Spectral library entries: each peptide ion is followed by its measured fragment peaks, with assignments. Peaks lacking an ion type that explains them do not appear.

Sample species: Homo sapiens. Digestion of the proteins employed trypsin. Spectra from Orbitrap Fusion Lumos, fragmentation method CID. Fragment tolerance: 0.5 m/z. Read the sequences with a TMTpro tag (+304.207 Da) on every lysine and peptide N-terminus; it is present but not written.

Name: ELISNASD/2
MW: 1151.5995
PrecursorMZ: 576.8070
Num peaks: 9
221.12 8 y2
434.16 5 b1
492.97 15 y5
567.83 100 precursor-H2O^2+
642.21 4 b3-H2O
660.28 27 b3
747.41 5 b4
861.37 8 b5
932.42 21 b6
How sure: 0.99